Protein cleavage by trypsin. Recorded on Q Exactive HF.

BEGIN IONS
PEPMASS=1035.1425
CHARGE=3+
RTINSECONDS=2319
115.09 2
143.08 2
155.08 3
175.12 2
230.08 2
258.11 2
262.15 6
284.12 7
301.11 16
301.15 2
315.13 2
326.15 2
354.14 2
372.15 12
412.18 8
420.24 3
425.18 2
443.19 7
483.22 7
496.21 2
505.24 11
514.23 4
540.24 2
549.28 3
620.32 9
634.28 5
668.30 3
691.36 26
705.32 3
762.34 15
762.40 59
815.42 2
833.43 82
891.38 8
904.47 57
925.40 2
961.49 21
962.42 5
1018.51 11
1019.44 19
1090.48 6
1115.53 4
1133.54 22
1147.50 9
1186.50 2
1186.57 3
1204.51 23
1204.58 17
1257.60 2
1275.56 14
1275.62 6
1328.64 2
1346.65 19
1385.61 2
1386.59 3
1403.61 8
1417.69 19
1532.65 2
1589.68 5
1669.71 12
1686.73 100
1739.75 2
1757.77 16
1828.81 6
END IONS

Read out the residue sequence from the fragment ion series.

The precursor ion (m/z 1035.1425, charge 3+) has a neutral mass of 3102.406 Da.

The y-ion series, read from the C-terminus, with a start of 19.018 (water plus a proton):
y1 175.12: +156.10 = R
y2 262.15: +87.03 = S
y(n) 505.24: +243.09 = a mass that would fit D + Q, or E + N, or G + W
y(n) 634.28: +129.04 = E
y(n) 705.32: +71.04 = A
y(n) 762.34: +57.02 = G
y(n) 891.38: +129.04 = E
y(n) 962.42: +71.04 = A
y(n) 1019.44: +57.02 = G
y(n) 1090.48: +71.04 = A
y(n) 1147.50: +57.02 = G
y(n) 1204.51: +57.01 = G
y(n) 1275.56: +71.05 = A
y(n) 1403.61: +128.05 = Q
y(n) 1532.65: +129.04 = E
y(n) 1589.68: +57.03 = G
y(n) 1686.73: +97.05 = P
y(n) 1757.77: +71.04 = A
y(n) 1828.81: +71.04 = A
Delta mass, final y ion to intact peptide (MH+): 1274.60 = residues not identified by this step

From a start of one proton (1.007), the b ions read from the N-terminal end:
b1 420.24: +419.23 = D with the terminal +304.21
b2 549.28: +129.04 = E
b3 620.32: +71.04 = A
b4 691.36: +71.04 = A
b5 762.40: +71.04 = A
b6 833.43: +71.03 = A
b7 904.47: +71.04 = A
b8 961.49: +57.02 = G
b9 1018.51: +57.02 = G
b10 1133.54: +115.03 = D
b11 1204.58: +71.04 = A
b12 1275.62: +71.04 = A
b13 1346.65: +71.03 = A
b14 1417.69: +71.04 = A

Sequence with mass gaps: [TMTpro]-DEAAAAAGGDAAAAPGEQAGGAGAEGAE[243.09 Da]SR.

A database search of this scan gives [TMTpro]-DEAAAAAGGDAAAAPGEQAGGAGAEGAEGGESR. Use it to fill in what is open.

243.09 = GGE (calculated 243.086)
Total: 3102.405 Da calculated, 3102.406 Da from the precursor.

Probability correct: 99%
Matched peaks: 1686.73 = y19, 833.43 = b6, 762.40 = b5, 904.47 = b7, 691.36 = b4, 1204.51 = y14, 1133.54 = b10, 961.49 = b8, 1019.44 = y11, 1417.69 = b14, 1346.65 = b13, 1204.58 = b11, 1757.77 = y20, 301.11 = internal-AGGD, 762.34 = y8, 1275.56 = y15, 1669.71 = y19-NH3, 505.24 = y5, 1018.51 = b9, 1147.50 = y13, 620.32 = b3, 1403.61 = y16, 412.18 = internal-PGEQ, 891.38 = y9, 483.22 = internal-PGEQA, 284.12 = internal-PGE, 1090.48 = y12, 262.15 = y2, 1828.81 = y21, 1275.62 = b12, 1589.68 = y18, 634.28 = y6, 962.42 = y10, 1115.53 = b10-H2O, 549.28 = b2, 1186.57 = b11-H2O, 420.24 = b1, 1386.59 = y16-NH3, 155.08 = internal-PG, 705.32 = y7, 1257.60 = b12-H2O, 1532.65 = y17, 1328.64 = b13-H2O, 143.08 = internal-AA, 1186.50 = y14-H2O, 175.12 = y1, 1739.75 = y20-H2O, 1385.61 = y16-H2O, 230.08 = internal-GGD, 540.24 = internal-PGEQAG, 258.11 = internal-EQ, 115.09 = internal-AA-CO, 315.13 = internal-GEQ, 815.42 = b6-H2O